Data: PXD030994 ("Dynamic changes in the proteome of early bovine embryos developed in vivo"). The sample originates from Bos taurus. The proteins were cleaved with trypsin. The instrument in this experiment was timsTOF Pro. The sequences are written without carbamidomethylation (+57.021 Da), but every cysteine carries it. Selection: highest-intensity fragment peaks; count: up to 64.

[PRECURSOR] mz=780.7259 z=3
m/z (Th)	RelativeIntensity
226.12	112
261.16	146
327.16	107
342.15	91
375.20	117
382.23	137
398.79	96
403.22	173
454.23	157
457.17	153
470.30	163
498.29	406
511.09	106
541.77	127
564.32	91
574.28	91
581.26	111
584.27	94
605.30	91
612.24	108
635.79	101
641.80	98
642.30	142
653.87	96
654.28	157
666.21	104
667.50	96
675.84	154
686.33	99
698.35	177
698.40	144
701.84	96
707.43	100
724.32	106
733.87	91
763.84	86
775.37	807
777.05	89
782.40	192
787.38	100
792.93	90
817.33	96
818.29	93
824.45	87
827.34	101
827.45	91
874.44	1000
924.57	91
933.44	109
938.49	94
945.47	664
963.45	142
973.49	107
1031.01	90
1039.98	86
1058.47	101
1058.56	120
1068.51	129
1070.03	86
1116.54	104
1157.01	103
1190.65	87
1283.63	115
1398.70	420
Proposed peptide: EVLGVSIEDPENLAVDWVNNK 99%
Elemental formula: C103H162N26O36; Precursor mass error: -3.7 ppm; Share of listed intensity explained: 44%; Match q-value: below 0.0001; Protein match: Low-density lipoprotein receptor-related protein 2 (LRP2, F1N6H1)
Peaks accounted for:
| m/z | ion |
|---|---|
| 261.16 | y2 |
| 375.20 | y3 |
| 775.37 | y6 |
| 874.44 | y7 |
| 945.47 | y8 |
| 1058.56 | y9 |
| 1398.70 | y12 |
| 498.29 | b5 |
| 698.40 | b7 |
| 827.45 | b8 |
| 1283.63 | y11-H2O |
| 470.30 | a5 |
| 454.23 | PENL internal |